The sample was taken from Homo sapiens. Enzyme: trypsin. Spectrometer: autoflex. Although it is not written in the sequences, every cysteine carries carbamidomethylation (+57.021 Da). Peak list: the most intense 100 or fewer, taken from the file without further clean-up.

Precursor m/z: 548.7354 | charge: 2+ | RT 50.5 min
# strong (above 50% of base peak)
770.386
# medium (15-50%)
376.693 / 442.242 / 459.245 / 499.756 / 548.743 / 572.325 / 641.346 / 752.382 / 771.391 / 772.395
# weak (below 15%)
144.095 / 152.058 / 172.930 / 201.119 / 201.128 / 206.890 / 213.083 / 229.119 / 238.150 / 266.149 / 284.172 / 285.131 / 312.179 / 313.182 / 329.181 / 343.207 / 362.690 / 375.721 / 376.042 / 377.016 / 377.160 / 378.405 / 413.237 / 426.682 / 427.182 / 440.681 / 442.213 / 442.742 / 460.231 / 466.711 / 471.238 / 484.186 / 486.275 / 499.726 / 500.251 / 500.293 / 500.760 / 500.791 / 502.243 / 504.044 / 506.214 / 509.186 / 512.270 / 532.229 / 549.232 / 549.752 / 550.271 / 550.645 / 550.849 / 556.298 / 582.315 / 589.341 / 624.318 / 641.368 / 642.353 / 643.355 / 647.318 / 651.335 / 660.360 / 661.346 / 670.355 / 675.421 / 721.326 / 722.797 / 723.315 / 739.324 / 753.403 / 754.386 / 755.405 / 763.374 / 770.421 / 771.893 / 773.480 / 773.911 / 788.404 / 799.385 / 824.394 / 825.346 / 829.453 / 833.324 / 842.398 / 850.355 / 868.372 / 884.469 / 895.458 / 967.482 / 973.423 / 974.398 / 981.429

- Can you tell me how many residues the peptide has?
  It has 8 residues.

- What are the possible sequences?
  DLES[+79.9663]LFHR - 99%

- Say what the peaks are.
    312.179 y2
  459.245 y3
  572.325 y4
  739.324 y5
  868.372 y6
  229.119 b2
  442.213 y3-NH3
  641.346 y5-H3PO4
  721.326 y5-H2O
  770.386 y6-H3PO4
  850.355 y6-H2O
  442.242 y7-H3PO4(2+)
  824.394 b7-H3PO4
  201.119 a2
  499.756 parent-H3PO4(2+)
  548.743 parent(2+)
  442.742 y7-H3PO4(2+) 13C
  642.353 y5-H3PO4 13C
  643.355 y5-H3PO4 13C2
  771.391 y6-H3PO4 13C
  772.395 y6-H3PO4 13C2

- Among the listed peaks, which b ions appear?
  b2.

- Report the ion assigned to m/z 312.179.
  The identity of the m/z 312.179 peak is y2: the last 2 residues (HR), charge 1+.

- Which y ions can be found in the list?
  y2, y3, y4, y5 and y6.